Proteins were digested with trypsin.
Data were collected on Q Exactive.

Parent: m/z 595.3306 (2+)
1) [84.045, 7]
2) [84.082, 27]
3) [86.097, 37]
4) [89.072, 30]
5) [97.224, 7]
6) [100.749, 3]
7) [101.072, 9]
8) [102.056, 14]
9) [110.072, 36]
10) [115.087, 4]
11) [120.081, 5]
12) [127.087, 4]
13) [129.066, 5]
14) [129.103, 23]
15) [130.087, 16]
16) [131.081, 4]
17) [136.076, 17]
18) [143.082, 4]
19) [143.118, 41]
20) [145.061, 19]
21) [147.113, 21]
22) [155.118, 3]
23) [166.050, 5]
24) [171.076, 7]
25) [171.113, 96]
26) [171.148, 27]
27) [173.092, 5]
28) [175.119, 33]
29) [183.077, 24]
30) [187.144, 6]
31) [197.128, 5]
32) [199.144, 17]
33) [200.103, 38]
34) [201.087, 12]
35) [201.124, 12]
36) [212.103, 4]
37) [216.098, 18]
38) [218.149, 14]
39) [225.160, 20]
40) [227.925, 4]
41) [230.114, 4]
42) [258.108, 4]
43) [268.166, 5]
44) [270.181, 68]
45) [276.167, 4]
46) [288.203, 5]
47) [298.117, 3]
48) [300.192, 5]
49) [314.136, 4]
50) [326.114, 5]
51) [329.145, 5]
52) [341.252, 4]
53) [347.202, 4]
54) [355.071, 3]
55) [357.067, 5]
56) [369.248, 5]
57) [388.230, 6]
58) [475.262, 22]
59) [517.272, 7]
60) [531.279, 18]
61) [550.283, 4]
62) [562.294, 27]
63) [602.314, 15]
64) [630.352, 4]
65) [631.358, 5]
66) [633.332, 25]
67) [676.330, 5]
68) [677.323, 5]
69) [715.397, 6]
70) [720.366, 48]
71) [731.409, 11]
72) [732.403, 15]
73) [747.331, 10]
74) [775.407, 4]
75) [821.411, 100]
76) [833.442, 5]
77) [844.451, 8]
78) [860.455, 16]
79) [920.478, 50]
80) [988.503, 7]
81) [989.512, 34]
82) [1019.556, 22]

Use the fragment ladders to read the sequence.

The precursor ion (m/z 595.3306, charge 2+) has a neutral mass of 1188.647 Da.

y series, C-terminal residue first, counted from water plus a proton (19.018):
y1 175.119: +156.101 = R
y2 276.167: +101.048 = T
y3 347.202: +71.035 = A
y? 475.262: +128.060 = a gap consistent with Q, or A + G
y? 562.294: +87.032 = S
y? 633.332: +71.038 = A
y? 720.366: +87.034 = S
y? 821.411: +101.045 = T
y? 920.478: +99.067 = V
y? 1019.556: +99.078 = V
How far from the last y ion to MH+? 170.10 = a gap consistent with A + V, or G + L/I

b ladder from the N-terminus, baseline proton = 1.007:
b2 171.113: +170.106 = a gap consistent with A + V, or G + L/I
b3 270.181: +99.068 = V
b4 369.248: +99.067 = V
b? 715.397: +346.149 = an open gap

What the steps support is [170.106]VVTSAS[128.060]ATR; they leave the rest open.

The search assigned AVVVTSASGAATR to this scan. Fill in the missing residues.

170.106 Da is AV, whose residues add up to 170.106.
128.060 Da is GA, whose residues add up to 128.059.
The whole peptide comes to 1188.646 Da, against 1188.647 measured.

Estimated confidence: almost certain, 99%
Fragment annotation: 175.119 is y1 | 276.167 is y2 | 347.202 is y3 | 475.262 is y5 | 562.294 is y6 | 633.332 is y7 | 720.366 is y8 | 821.411 is y9 | 920.478 is y10 | 1019.556 is y11 | 171.113 is b2 | 270.181 is b3 | 369.248 is b4 | 715.397 is b8 | 143.118 is a2 | 341.252 is a4 | 101.072 is internal-GA-CO | 115.087 is internal-AA-CO | 129.066 is internal-GA | 143.082 is internal-AA | 145.061 is internal-SG | 171.148 is internal-VV-CO | 173.092 is internal-AT | 199.144 is internal-VV | 201.124 is internal-VT | 216.098 is internal-ASG | 300.192 is internal-VVT
Likely co-fragmented peptide: AQEQTLENVR (2+, m/z 594.31): 200.103 is b2 | 329.145 is b3 | 388.230 is y3 | 517.272 is y4 | 630.352 is y5 | 731.409 is y6 | 988.503 is y8